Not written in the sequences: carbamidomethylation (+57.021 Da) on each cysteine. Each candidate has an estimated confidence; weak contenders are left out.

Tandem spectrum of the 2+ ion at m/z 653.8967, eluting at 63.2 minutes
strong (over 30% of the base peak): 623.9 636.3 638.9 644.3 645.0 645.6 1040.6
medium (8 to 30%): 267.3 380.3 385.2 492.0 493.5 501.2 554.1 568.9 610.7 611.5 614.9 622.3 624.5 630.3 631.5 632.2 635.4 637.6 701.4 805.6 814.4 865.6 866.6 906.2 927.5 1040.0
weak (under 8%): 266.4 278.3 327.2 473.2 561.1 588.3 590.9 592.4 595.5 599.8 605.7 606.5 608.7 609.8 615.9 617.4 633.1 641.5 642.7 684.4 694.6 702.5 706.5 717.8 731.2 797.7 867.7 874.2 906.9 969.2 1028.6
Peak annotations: 267.3 [y2], 380.3 [y3], 493.5 [y4], 568.9 [y10++], 588.3 [y5-H2O], 606.5 [y5], 645.0 [precursor-H2O++], 684.4 [b7-NH3], 701.4 [b7], 814.4 [b8], 927.5 [b9], 1040.6 [b10]
Best hit: AVMVSNVLLINK[Label:13C(6)]
ID confidence: 98%
Other contenders: none
Precursor error: +0.2 ppm
Precursor neutral mass: 1305.779 Da
Order not fixed by the main ion series: A1-V2, M3-V7, N11-K12

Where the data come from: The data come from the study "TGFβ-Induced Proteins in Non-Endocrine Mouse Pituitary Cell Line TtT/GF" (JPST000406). Sample organism: Mus musculus. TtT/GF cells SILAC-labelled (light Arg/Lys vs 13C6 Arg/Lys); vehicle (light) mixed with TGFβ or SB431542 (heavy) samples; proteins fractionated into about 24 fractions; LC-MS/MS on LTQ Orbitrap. Recorded for this sample: strain: TtT/GF; material: cultured cells; silac mix: vehicle (light) and SB431542 TGFβ receptor I inhibitor (heavy); fraction: fraction 13. Digest: trypsin. Acquisition instrument: LTQ Orbitrap. Fragment masses are of low resolution, good to about 0.5 m/z.